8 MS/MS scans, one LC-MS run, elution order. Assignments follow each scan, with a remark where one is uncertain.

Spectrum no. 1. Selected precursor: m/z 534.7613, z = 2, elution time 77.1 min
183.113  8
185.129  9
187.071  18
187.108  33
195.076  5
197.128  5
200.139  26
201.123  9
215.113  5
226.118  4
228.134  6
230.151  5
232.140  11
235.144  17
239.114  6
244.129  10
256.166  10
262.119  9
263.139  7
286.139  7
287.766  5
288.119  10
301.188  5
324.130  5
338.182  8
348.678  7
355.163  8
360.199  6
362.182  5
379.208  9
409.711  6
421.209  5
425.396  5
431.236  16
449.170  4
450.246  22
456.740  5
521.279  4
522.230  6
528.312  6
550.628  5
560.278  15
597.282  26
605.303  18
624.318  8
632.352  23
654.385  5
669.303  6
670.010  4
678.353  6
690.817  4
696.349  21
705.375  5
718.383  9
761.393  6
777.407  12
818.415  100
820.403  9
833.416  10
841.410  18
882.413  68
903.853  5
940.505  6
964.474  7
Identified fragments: y2 (232.140), y3 (379.208), y4 (450.246), y5 (597.282), y6 (696.349), y6²⁺ (348.678), y8 (882.413), b2 (187.108), b3 (244.129), y2-NH3 (215.113), y3-NH3 (362.182), y6-CH4SO (632.352), y7-CH4SO (761.393), y8-CH4SO (818.415), b3-H2O (226.118), b4-H2O (355.163), VGE internal (286.139)
Candidate: SVGEVM(ox)AFGR
ID confidence: 0.99
Taxon: Chlorobaculum tepidum

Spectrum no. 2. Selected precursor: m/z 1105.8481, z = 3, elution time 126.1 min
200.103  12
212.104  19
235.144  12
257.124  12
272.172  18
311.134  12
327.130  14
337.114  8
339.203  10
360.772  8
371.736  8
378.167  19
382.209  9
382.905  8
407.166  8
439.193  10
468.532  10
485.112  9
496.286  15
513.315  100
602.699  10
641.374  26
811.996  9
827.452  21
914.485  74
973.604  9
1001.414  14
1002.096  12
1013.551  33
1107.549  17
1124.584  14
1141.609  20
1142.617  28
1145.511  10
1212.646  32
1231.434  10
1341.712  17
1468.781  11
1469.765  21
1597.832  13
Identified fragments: y5 (513.315), y6 (641.374), y7 (827.452), y8 (914.485), y9 (1013.551), y10 (1141.609), y11 (1212.646), y14 (1468.781), b3 (378.167), y5-NH3 (496.286), y10-NH3 (1124.584), a2 (235.144), AQ internal (200.103), PN internal (212.104), QQ internal (257.124), DPN internal (327.130), PGAL internal (339.203)
Candidate: YVDPNWGESTNNVDQQGAQAQVSWQPGALR
ID confidence: 0.90
Taxon: Chlorobaculum tepidum

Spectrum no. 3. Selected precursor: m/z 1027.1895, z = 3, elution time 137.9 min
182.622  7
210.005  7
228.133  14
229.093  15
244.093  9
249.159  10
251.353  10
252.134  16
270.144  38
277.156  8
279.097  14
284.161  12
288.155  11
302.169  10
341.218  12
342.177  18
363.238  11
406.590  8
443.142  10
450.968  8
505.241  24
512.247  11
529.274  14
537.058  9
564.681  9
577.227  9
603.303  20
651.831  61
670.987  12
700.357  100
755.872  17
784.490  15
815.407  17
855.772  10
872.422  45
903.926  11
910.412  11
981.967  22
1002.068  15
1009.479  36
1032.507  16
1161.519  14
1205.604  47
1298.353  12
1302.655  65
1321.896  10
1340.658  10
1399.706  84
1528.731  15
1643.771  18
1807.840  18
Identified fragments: y4 (529.274), y7 (815.407), y8 (872.422), y9 (1009.479), y9²⁺ (505.241), y11 (1205.604), y11²⁺ (603.303), y12 (1302.655), y12²⁺ (651.831), y13 (1399.706), y13²⁺ (700.357), y14 (1528.731), y15 (1643.771), y16²⁺ (903.926), y18²⁺ (981.967), b3 (288.155), y4-NH3 (512.247), y14-H2O²⁺ (755.872), b3-H2O (270.144), NL internal (228.133), NN internal (229.093), LY-CO internal (249.159), LY internal (277.156), YD internal (279.097), STL-H2O internal (284.161), STL internal (302.169), NLI internal (341.218), NNL internal (342.177)
Candidate: VSTLYNNLIVGVYDEPPPVHGGQTPQER
ID confidence: 0.90
Taxon: Chlorobaculum tepidum

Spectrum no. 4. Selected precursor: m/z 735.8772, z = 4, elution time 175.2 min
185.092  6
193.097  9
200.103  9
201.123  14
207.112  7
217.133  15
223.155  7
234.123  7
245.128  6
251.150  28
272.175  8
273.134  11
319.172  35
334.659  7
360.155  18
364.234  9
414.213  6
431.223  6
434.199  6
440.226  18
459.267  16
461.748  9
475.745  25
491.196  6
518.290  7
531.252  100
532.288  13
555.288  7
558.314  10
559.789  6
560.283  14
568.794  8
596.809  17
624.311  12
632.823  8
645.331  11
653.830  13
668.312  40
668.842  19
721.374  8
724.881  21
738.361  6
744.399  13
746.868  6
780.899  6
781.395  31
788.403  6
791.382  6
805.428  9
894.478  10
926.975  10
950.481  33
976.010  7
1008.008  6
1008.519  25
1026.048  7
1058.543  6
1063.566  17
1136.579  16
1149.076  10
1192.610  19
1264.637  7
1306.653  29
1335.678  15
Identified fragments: y3 (319.172), y4 (434.199), y5 (531.252), y6 (668.312), y6²⁺ (334.659), y7 (781.395), y8 (894.478), y9 (1008.519), y10 (1136.579), y10²⁺ (568.794), y11 (1264.637), y11²⁺ (632.823), y12 (1335.678), y13²⁺ (724.881), b2 (251.150), b3 (364.234), b5 (558.314), b6 (721.374), b8²⁺ (440.226), b9 (950.481), b9²⁺ (475.745), b10 (1063.566), b10²⁺ (532.288), b11 (1192.610), b11²⁺ (596.809), b12 (1306.653), b12²⁺ (653.830), b13²⁺ (746.868), y10-H2O²⁺ (559.789), y10-NH3²⁺ (560.283), y11-NH3²⁺ (624.311), b8-H2O²⁺ (431.223), b13-NH3²⁺ (738.361), a2 (223.155), AQ internal (200.103), NWI internal (414.213)
Candidate: LHLGHYTGALENWIAQQNLLHPDGSR
ID confidence: 0.99
Taxon: Chlorobaculum tepidum

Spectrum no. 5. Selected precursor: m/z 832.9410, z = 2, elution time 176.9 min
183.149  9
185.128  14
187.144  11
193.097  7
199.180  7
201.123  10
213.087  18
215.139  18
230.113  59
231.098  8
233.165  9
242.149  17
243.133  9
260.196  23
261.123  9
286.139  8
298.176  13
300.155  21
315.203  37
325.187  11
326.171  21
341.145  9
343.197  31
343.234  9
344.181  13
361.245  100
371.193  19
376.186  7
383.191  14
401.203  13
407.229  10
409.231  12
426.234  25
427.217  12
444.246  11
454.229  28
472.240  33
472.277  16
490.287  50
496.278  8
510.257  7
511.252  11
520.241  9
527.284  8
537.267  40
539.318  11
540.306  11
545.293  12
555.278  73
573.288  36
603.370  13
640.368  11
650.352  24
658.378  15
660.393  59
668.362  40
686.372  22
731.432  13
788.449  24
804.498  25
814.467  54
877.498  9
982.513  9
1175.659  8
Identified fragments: y3 (407.229), y8 (982.513), b2 (185.128), b3 (242.149)
Candidate: ALGVENVLALM(ox)MPYK
ID confidence: 0.45
Other candidates: ALGVENVLALMM(ox)PYK 0.45
These differ only in where the modification sits.
Taxon: Chlorobaculum tepidum

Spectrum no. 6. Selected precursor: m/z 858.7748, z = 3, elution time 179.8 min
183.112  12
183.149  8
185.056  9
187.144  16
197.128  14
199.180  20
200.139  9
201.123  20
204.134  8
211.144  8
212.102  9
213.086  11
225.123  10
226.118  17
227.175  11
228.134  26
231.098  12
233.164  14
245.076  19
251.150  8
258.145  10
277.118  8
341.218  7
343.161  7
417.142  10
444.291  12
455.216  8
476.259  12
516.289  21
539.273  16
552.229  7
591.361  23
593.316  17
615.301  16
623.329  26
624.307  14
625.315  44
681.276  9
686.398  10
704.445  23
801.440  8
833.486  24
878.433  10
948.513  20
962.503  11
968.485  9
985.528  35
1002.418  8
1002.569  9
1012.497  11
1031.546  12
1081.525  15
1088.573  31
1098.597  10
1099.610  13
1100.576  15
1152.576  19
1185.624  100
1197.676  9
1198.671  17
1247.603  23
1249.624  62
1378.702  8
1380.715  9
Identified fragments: y4 (444.291), y5 (591.361), y6 (704.445), y7 (833.486), y8 (948.513), y10 (1152.576), y11 (1249.624), y11²⁺ (625.315), b4 (343.161), b10 (1012.497), y9-CH4SO (1031.546), y9-H2O²⁺ (539.273), y10-CH4SO (1088.573), y11-CH4SO (1185.624), y11-CH4SO²⁺ (593.316), b11-H2O (1081.525), a3 (258.145), PGM(ox)D internal (417.142)
Candidate: GLDGVQAEELSILPGM(ox)DEIFGLVR
ID confidence: 0.90
Taxon: Chlorobaculum tepidum

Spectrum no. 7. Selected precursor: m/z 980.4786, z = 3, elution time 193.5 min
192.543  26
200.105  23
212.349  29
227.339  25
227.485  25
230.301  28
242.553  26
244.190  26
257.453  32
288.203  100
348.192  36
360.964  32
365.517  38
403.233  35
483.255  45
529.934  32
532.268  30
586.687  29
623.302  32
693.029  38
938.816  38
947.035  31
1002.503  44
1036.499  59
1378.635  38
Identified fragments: y2 (288.203), y3 (403.233), y4 (532.268), y8 (1036.499), y11 (1378.635), b3 (348.192), y10-H2O²⁺ (623.302)
Candidate: IAYYIPPEDAIESVDQVFDELEDIR
ID confidence: 0.90
Taxon: Chlorobaculum tepidum

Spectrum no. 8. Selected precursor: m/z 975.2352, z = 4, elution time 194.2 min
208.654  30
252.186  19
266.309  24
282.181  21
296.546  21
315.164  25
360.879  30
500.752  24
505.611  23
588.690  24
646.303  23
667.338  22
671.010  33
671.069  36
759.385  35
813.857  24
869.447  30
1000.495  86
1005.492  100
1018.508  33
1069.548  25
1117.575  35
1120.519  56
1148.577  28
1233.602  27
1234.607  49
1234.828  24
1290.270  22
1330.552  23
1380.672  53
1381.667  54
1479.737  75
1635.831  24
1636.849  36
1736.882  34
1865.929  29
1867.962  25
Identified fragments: y8 (1005.492), y9 (1120.519), y10 (1233.602), y11 (1380.672), y12 (1479.737), y14 (1635.831), y15 (1736.882), y16 (1865.929), b6 (646.303), b7 (759.385), b10 (1018.508), b11 (1117.575), b10-H2O (1000.495), b10-H2O²⁺ (500.752), TVN internal (315.164), y11 13C (1381.667), y14 13C (1636.849)
Candidate: KTAETDISATVNLDGSGTSAIETGVVFLDHMLTNFSR
ID confidence: 0.90
Taxon: Chlorobaculum tepidum

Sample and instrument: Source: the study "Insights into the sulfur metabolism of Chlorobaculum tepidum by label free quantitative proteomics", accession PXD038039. The specimen is from Chlorobaculum tepidum TLS. Recorded for this sample: material: whole cell lysate; time: 20 hours post incubation. Protein cleavage by trypsin. Fragment ions were generated by HCD.